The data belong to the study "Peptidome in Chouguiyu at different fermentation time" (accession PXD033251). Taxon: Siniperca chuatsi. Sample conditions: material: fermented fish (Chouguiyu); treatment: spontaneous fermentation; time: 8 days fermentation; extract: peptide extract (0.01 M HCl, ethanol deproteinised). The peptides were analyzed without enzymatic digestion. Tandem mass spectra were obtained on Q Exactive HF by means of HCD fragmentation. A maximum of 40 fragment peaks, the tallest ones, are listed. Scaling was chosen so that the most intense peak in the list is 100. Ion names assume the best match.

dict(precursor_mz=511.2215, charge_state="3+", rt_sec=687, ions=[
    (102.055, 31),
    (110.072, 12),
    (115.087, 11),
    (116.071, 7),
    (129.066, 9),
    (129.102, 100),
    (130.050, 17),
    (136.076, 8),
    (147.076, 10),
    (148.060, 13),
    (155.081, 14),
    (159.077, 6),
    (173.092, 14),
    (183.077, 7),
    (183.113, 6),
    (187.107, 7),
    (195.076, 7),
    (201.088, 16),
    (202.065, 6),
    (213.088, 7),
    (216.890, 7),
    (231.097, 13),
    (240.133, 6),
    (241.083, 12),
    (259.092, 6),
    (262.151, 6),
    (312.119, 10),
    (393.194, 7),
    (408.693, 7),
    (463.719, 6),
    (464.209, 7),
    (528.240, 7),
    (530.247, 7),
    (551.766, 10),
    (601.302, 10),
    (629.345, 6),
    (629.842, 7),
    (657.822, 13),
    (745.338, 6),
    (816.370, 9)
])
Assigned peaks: [(262.151, "y(2)"), (393.194, "y(3)"), (530.247, "y(4)"), (745.338, "y(6)"), (816.370, "y(7)"), (408.693, "y(7)^2"), (259.092, "b(2)"), (463.719, "y(8)-H2O^2"), (464.209, "y(8)-NH3^2"), (528.240, "y(9)-H2O^2"), (241.083, "b(2)-H2O"), (312.119, "b(3)-H2O"), (102.055, "a(1)"), (231.097, "a(2)"), (110.072, "Imm-H")]
Proposed peptide: EEAEEQANTHMSR [0.99]
Modified residues: none
Chemical formula: C59H94N20O26S
Intensity explained: 31%
Cleavages seen: 6 of 12
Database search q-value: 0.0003
Observed mass: 1530.643 Da
Residues whose order the peaks leave open: A3-Q6, N8-T9, S12-R13